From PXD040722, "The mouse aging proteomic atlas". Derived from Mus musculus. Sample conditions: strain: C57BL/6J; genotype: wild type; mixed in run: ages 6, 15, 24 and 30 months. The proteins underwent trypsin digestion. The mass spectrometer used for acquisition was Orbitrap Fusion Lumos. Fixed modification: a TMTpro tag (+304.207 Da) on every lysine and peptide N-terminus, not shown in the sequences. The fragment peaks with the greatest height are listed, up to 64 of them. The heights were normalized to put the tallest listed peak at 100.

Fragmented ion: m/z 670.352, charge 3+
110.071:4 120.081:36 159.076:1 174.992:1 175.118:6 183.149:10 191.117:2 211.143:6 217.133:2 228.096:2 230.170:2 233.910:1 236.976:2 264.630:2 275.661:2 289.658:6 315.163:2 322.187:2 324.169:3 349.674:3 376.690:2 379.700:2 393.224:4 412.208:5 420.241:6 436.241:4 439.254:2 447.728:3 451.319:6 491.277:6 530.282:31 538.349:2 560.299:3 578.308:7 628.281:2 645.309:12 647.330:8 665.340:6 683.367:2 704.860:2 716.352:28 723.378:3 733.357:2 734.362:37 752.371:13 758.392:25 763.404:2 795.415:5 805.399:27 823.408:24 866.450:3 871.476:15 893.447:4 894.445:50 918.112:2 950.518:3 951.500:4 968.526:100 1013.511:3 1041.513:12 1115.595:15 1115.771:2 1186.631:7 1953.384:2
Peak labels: {"immonium H": 110.071, "immonium F": 120.081, "int AS": 159.076, "y1": 175.118, "int PI-CO": 183.149, "int PI": 211.143, "y6(2+)": 379.700, "y3": 393.224, "b1": 420.241, "y7(2+)": 436.241, "int PILD": 439.254, "b2": 491.277, "y4": 530.282, "b3-H2O": 560.299, "b3": 578.308, "y5-NH3": 628.281, "y5": 645.309, "b4-H2O": 647.330, "b4": 665.340, "int PILDHF": 723.378, "b5-H2O": 734.362, "b5": 752.371, "y6": 758.392, "a6": 795.415, "b6-H2O": 805.399, "b6": 823.408, "a7": 866.450, "y7": 871.476, "b7": 894.445, "y8-H2O": 950.518, "y8-NH3": 951.500, "y8": 968.526, "b8": 1041.513, "y9": 1115.595, "y10": 1186.631}
Interpretation: DASSSAAFPILDHFAR (confidence 99%)
Share of listed intensity explained: 84% | Bond coverage: 14 of 15 | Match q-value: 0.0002 | From protein: Serine/threonine-protein kinase LMTK2 (Lmtk2, Q3TYD6) | Measured neutral mass: 2008.034 Da